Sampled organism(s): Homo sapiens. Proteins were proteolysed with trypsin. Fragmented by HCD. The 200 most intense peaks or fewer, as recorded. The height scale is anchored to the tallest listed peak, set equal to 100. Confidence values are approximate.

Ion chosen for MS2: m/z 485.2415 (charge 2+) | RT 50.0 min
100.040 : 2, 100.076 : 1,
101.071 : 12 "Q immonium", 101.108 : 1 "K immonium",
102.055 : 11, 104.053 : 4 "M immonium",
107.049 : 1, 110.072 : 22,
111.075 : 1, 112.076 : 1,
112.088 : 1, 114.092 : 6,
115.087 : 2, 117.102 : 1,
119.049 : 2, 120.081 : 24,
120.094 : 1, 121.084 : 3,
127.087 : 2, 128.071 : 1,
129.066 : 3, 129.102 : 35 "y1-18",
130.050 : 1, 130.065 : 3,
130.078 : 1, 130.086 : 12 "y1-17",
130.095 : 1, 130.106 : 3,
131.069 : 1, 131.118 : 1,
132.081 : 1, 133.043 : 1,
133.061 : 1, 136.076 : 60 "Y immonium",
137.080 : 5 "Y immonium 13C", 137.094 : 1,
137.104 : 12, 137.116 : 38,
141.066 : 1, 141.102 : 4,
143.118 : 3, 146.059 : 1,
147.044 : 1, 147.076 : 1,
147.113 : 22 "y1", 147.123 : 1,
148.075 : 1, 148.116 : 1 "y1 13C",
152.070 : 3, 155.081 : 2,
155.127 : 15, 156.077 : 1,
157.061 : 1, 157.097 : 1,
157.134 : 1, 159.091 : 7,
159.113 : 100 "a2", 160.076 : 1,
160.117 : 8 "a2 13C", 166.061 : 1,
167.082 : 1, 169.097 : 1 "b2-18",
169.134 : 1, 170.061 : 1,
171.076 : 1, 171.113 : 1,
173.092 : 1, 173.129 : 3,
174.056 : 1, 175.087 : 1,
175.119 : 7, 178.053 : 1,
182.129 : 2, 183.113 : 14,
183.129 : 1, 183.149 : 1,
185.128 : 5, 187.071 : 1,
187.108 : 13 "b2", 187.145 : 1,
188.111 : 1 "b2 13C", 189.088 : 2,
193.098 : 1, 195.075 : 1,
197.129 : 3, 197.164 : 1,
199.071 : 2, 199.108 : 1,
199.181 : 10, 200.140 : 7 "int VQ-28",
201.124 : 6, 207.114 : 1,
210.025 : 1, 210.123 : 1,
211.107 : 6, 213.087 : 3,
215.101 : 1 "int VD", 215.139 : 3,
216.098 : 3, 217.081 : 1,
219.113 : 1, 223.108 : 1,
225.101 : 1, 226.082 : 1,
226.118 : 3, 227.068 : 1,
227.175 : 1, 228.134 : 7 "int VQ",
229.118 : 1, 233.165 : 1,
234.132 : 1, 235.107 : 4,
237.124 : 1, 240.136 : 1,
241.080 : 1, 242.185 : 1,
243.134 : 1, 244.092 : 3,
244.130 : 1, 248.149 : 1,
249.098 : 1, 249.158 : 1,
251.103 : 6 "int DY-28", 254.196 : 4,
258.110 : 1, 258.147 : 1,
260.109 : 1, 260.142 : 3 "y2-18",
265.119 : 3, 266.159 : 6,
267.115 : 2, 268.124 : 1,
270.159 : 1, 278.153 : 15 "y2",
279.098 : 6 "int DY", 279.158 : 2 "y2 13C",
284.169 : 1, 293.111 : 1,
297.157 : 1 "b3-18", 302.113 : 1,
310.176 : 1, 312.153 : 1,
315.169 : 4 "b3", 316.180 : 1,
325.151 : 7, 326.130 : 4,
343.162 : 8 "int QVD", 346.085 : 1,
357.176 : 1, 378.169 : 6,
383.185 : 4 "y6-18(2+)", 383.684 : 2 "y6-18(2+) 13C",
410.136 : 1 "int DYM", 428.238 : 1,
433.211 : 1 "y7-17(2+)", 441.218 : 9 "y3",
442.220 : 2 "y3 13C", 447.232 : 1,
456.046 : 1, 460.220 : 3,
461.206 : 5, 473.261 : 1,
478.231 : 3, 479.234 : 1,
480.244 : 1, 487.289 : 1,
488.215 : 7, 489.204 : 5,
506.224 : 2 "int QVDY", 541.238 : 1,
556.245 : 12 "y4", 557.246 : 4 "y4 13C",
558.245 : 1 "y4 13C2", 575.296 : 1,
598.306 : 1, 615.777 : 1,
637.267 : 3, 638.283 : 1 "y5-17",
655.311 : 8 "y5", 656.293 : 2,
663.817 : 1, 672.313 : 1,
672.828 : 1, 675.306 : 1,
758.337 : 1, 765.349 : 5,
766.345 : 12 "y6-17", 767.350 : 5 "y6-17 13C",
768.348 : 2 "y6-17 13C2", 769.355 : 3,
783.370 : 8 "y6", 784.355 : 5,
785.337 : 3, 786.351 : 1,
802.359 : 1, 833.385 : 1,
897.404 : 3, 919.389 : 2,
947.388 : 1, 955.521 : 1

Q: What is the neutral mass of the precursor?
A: First m/z − 1.00728, then × 2: 968.468 Da.

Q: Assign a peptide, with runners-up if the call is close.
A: SVQVDYMK
Match probability: 99%